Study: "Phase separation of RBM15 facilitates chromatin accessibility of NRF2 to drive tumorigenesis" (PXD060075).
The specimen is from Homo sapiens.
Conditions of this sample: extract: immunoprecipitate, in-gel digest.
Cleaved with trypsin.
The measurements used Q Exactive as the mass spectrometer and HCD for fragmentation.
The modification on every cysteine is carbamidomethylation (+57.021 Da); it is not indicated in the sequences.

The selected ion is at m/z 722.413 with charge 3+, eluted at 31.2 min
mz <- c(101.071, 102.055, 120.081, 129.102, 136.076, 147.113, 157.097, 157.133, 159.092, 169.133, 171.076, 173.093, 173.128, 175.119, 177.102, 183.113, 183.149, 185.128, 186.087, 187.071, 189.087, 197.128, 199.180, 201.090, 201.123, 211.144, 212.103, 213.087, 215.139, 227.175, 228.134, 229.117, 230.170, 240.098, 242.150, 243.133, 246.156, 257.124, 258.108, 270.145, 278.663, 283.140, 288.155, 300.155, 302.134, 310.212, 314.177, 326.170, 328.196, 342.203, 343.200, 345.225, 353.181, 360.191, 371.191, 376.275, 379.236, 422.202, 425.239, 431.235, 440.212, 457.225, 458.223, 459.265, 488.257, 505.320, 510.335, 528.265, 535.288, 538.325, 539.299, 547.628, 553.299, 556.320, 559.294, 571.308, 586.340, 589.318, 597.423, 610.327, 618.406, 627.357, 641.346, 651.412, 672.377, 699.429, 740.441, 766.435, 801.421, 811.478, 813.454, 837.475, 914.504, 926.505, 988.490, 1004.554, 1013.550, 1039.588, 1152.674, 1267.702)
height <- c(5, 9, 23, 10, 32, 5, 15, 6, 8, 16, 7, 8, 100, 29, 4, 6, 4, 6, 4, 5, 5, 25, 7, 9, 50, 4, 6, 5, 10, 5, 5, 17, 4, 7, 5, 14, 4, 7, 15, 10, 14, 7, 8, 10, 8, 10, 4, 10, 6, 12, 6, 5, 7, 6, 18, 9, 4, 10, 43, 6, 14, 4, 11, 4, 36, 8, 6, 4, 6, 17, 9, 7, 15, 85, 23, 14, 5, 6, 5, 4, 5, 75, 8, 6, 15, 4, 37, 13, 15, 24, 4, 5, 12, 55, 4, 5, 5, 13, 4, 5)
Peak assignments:
175.119 → y1 +R
345.225 → y3 +AV
459.265 → y4 +N
556.320 → y5 +P
278.663 → y5++
627.357 → y6 +A
740.441 → y7 +I
811.478 → y8 +A
926.505 → y9 +D
1039.588 → y10 +I
1152.674 → y11 +L
1267.702 → y12 +D
201.123 → b2 +SI
288.155 → b3 +S
589.318 → b6 +TSL
1013.550 → b10
328.196 → y3-NH3
539.299 → y5-NH3
610.327 → y6-NH3
183.113 → b2-H2O
270.145 → b3-H2O
371.191 → b4-H2O
458.223 → b5-H2O
571.308 → b6-H2O
173.128 → a2
157.133 → int. AI-CO
169.133 → int. PV-CO
171.076 → int. ST-H2O
183.149 → int. LP-CO
185.128 → int. AI
186.087 → int. NA
187.071 → int. DA
189.087 → int. ST
197.128 → int. PV
199.180 → int. LI-CO
211.144 → int. LP
212.103 → int. PN
227.175 → int. LI
229.117 → int. LD
283.140 → int. APN
300.155 → int. IDA
310.212 → int. LPV
342.203 → int. LDL
425.239 → int. PVLD
538.325 → int. PVLDL
651.412 → int. PVLDLI
Leading candidate: SISTSLPVLDLIDAIAPNAVR
Certainty: secure, 99%
Elemental formula: C96H165N25O31
Calculated monoisotopic mass: 2164.2103 Da
Backbone bonds with an ion: 14 of 20
Protein's organism: Homo sapiens
Neutral mass: 2164.217 Da
Residues the ladder does not order: S1-I2, T4-L6, P7-L9, A19-V20